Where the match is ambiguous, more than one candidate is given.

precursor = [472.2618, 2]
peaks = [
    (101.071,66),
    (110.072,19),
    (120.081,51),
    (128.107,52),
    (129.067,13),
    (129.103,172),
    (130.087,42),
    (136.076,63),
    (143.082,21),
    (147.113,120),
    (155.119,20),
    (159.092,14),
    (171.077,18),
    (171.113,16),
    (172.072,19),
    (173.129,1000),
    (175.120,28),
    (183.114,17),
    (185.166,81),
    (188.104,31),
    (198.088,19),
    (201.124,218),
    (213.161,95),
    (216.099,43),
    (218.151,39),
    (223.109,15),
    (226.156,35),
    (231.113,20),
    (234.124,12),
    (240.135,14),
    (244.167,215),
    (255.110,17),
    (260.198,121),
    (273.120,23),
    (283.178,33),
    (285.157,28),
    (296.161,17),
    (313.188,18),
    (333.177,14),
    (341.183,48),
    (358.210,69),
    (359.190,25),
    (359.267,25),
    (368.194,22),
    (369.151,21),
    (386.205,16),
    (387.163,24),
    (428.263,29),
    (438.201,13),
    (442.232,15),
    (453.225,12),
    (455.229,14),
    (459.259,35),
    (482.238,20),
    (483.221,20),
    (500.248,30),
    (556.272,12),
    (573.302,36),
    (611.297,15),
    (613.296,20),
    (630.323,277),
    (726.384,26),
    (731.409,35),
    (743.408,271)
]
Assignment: TVIGNTNPK - secure, 99%
PTMs: none | Calculated monoisotopic mass: 942.5134 Da | Matched intensity: 76% | Bonds covered: 7 of 8 | Stretches of unproven order: T1-V2
Fragment matches: a2 (173.13), y6 (630.32), y7 (743.41), b2 (201.12), y2 (244.17), y1-H2O (129.10), y1 (147.11), int. VI (213.16), int. VI-CO (185.17), y3 (358.21), y3-NH3 (341.18), int. NT (216.10), y1-NH3 (130.09), y5 (573.30), y2-H2O (226.16), y4 (459.26), int. NT-CO (188.10), int. IGN (285.16), y7-NH3 (726.38), int. GNTN (387.16), int. GNT (273.12), y6-NH3 (613.30), int. NT-H2O (198.09), int. GN (172.07), int. GNT-H2O (255.11), b2-H2O (183.11), int. IGNT (386.21), int. IG (171.11), y4-NH3 (442.23), y5-NH3 (556.27)

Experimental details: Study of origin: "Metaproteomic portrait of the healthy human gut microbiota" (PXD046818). Sample conditions: organism: human gut metagenome; material: feces; clinical group: healthy. Protein cleavage by trypsin. MS2 spectra: HCD, acquired on orbitrap.